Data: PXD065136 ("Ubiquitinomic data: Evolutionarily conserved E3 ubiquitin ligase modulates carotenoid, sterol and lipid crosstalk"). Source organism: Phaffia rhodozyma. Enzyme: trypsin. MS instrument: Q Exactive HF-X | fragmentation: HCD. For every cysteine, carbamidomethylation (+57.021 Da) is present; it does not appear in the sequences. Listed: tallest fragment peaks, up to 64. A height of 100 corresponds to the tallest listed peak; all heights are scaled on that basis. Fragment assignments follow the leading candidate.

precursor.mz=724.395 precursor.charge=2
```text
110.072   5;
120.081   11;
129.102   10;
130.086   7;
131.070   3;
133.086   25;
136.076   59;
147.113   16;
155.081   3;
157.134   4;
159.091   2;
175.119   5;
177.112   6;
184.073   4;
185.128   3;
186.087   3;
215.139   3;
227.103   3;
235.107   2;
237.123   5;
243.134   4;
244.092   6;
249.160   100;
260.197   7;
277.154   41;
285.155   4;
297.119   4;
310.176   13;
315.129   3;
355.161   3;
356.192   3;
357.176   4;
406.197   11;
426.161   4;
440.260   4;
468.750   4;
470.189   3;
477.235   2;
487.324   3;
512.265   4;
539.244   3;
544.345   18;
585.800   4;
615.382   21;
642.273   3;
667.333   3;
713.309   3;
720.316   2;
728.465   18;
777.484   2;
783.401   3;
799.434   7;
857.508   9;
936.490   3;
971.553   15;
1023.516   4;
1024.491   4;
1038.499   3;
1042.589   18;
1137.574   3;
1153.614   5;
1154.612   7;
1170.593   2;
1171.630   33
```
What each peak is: 129.102 y1-H2O, 130.086 y1-NH3, 136.076 Imm-Y, 147.113 y1, 157.134 internal LA-CO, 185.128 internal LA, 186.087 internal AN, 215.139 internal IE-CO, 243.134 internal IE, 244.092 internal NE, 249.160 a2, 260.197 y2, 277.154 b2, 285.155 internal GNI, 297.119 internal EAN-H2O, 315.129 internal EAN, 356.192 internal LAGN, 357.176 internal NEL, 406.197 b3, 477.235 b4, 487.324 y4, 544.345 y5, 615.382 y6, 720.316 b6, 728.465 y7, 857.508 y8, 971.553 y9, 1042.589 y10, 1153.614 y11-H2O, 1154.612 y11-NH3, 1171.630 y11
Interpretation: YIEANELAGNIIK
Probability: 0.99
PTMs: none; Chemical formula: C65H106N16O21; Theoretical neutral mass: 1446.7718 Da; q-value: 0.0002; Source protein: Pyruvate carboxylase (A0A0F7SPN6); Protein's organism: Phaffia rhodozyma; Neutral mass: 1446.775 Da